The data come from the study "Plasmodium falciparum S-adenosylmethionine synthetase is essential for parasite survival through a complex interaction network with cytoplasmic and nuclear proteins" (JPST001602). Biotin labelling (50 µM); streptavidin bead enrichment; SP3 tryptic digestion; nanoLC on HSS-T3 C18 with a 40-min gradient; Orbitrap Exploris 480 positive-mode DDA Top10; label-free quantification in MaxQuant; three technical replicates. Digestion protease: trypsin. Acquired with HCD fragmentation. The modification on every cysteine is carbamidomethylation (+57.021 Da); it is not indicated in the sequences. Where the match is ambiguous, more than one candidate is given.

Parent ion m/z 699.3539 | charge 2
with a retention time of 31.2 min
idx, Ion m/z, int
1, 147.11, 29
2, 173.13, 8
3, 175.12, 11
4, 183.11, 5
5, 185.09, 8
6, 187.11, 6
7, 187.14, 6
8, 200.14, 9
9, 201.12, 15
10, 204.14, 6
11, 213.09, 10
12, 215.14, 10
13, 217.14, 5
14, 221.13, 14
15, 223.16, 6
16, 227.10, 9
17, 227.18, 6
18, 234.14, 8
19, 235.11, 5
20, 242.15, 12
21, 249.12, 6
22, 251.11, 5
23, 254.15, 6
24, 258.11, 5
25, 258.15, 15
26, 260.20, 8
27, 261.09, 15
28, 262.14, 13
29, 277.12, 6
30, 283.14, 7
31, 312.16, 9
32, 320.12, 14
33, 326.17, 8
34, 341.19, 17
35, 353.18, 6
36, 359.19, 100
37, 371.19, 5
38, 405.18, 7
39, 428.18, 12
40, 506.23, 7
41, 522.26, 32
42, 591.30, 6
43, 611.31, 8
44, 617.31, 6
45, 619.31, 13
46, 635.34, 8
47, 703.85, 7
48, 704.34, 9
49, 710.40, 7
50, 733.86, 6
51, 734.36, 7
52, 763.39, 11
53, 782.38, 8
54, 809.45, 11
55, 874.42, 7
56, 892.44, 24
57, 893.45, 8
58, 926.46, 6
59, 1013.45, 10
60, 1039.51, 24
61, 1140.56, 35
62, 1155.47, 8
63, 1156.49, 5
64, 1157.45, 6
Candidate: SGITFEQLYPDK (confidence 99%)
Formula: C64H96N14O21
Share of listed intensity explained: 54%
Backbone bonds with an ion: 8 of 11
Neutral mass: 1396.693 Da
Fragment annotation:
m/z 359.19: b4
m/z 1140.56: y9
m/z 522.26: y4
m/z 147.11: y1
m/z 1039.51: b9
m/z 892.44: y7
m/z 341.19: b4-H2O
m/z 258.15: b3
m/z 221.13: int. TF-CO
m/z 262.14: y2
m/z 242.15: int. QL
m/z 215.14: int. IT
m/z 213.09: int. PD
m/z 185.09: int. PD-CO
m/z 635.34: y5
m/z 405.18: int. FEQ
m/z 506.23: int. TFEQ
m/z 353.18: int. EQL-H2O
m/z 277.12: int. FE
m/z 187.14: int. IT-CO
m/z 249.12: int. TF
m/z 258.11: int. EQ
m/z 371.19: int. EQL